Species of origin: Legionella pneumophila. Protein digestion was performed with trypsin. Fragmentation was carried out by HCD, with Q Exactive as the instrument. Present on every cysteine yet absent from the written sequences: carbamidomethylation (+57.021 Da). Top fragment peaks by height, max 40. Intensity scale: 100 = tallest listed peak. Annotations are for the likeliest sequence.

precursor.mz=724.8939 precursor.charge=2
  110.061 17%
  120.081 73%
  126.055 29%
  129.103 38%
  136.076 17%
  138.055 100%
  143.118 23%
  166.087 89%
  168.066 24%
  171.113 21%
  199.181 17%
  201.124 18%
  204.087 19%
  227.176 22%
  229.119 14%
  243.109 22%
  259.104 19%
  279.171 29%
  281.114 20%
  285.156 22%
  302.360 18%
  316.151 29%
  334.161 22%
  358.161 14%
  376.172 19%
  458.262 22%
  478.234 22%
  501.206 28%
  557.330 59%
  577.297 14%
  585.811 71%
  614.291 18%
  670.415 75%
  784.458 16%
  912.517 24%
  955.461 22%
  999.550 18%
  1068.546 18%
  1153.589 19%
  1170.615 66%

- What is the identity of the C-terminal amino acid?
  F, phenylalanine.

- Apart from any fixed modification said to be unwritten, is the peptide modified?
  None to report.

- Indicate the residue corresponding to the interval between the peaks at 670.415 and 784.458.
  The separation is 114.043, consistent with asparagine (N) at residue mass 114.043.

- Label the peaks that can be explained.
  166.087 = y1 +F; 279.171 = y2 +L; 458.262 = b4; 557.330 = b5 +V; 670.415 = b6 +I; 784.458 = b7 +N; 912.517 = b8 +Q; 999.550 = b9 +S; 1170.615 = b11 +NG; 585.811 = b11(2+); 1153.589 = b11-17; 577.297 = b11-17(2+); 143.118 = int GL-28; 171.113 = int GL; 201.124 = int TV; 229.119 = int VE; 243.109 = int NQ; 259.104 = int SNG; 285.156 = int NGL; 120.081 = immonium F

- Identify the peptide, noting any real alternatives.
  KTVEVINQSNGLF (almost certain, 99%)

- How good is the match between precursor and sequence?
  Using the theoretical m/z of 724.8908, one obtains an error of +4.2 ppm.

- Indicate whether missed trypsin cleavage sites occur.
  Yes, 1; the enzyme did not cut after K1.

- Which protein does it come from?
  DUF945 domain-containing protein (JBK99_07375, A0A4V4P5E0), residues 41 to 53 (not unique: other genes encoding it, 5).

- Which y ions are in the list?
  y1 and y2.